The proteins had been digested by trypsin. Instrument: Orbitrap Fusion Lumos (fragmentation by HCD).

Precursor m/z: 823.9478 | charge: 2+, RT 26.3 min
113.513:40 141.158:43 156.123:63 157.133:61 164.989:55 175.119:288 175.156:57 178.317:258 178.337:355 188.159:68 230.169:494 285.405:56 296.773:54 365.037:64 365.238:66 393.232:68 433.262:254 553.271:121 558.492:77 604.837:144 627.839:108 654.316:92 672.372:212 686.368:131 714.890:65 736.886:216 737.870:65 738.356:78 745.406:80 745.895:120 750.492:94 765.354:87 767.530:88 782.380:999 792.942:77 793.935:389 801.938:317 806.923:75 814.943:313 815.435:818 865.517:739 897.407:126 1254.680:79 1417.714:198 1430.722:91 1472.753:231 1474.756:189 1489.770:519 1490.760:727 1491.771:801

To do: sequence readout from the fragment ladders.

The 2+ precursor at m/z 823.9478 corresponds to a neutral mass of 1645.881 Da.

Reading the y ions from the C-terminus, with water plus a proton (19.018) as the start:
y1 175.119: +156.101 = R
y ion 553.271: +378.152 = a gap, not read here
y ion 654.316: +101.045 = T
y ion 782.380: +128.064 = Q
y ion 897.407: +115.027 = D
y ion 1254.680: +357.273 = K(+229.16)
The gap from the last y ion to the whole peptide (MH+) is 392.21, which corresponds to Y with the terminal +229.16

b ions in order from the N-terminus, measured from a proton (1.007):
b1 393.232: +392.225 = Y with the terminal +229.16
b2 750.492: +357.260 = K(+229.16)
b3 865.517: +115.025 = D

Combined: (tmt)-YK(tmt)DQT<378.152>R. These steps give only the mass of each gap.

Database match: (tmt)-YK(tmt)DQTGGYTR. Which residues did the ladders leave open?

Gap 378.152 -> GGYT (378.154)
Total: 1645.883 Da calculated, 1645.881 Da from the precursor.

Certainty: firm
Peak identities: 782.380 = y7; 815.435 = precursor-NH3(2+); 865.517 = b3; 230.169 = whole tag; 814.943 = precursor-H2O(2+); 175.119 = y1; 1472.753 = b9; 736.886 = b9(2+); 604.837 = b7(2+); 686.368 = b8(2+); 897.407 = y8; 553.271 = y5; 627.839 = y9(2+); 750.492 = b2; 654.316 = y6; 765.354 = y7-NH3; 1254.680 = y9; 393.232 = b1; 365.238 = a1